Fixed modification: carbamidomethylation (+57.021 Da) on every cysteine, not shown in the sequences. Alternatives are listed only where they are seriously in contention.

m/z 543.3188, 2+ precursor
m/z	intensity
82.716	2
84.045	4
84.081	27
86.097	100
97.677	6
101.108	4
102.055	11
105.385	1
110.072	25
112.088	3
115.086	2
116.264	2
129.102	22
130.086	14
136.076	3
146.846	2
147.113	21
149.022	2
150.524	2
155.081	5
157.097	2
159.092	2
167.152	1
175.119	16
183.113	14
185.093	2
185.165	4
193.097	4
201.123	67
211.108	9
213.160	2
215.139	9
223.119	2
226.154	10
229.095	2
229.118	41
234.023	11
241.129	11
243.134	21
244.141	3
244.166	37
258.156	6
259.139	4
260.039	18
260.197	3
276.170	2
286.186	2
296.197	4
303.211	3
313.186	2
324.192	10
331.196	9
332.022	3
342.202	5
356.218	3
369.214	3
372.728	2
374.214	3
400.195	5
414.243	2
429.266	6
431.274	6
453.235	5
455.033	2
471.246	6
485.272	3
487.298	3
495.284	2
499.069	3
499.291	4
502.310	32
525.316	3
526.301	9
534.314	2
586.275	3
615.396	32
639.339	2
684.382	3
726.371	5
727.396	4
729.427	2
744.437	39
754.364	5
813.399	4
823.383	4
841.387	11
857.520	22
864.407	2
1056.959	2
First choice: EVIELAQRK - firm
Elemental formula: C47H84N14O15; Monoisotopic mass: 1084.6241 Da; Backbone bonds with an ion: 7 of 8; Organism: Leishmania tarentolae; Observed mass: 1084.623 Da; Residues the ladder does not order: E1-V2
Labelled peaks: {"84.045": "imm(E-H2O)", "84.081": "imm(K-NH3)", "86.097": "imm(L/I)", "101.108": "imm(K)", "102.055": "a(1)", "112.088": "imm(R-NH3)", "129.102": "y(1)-H2O", "130.086": "y(1)-NH3", "147.113": "y(1)", "185.165": "int VI-CO", "201.123": "a(2)", "211.108": "b(2)-H2O", "213.160": "int VI", "215.139": "int IE-CO", "229.118": "b(2)", "243.134": "int IE", "286.186": "y(2)-NH3", "303.211": "y(2)", "313.186": "int LAQ", "324.192": "b(3)-H2O", "342.202": "b(3)", "356.218": "int IEL", "414.243": "y(3)-NH3", "429.266": "y(7) 2+", "431.274": "y(3)", "453.235": "b(4)-H2O", "471.246": "b(4)", "502.310": "y(4)", "534.314": "parent-H2O 2+", "615.396": "y(5)", "744.437": "y(6)", "857.520": "y(7)"}

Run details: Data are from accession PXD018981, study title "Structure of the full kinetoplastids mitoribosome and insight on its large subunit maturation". The study covers Leishmania tarentolae and Trypanosoma cruzi cruzi. Proteins were subjected to digestion with trypsin. The instrument was Q Exactive, and the fragmentation method was HCD.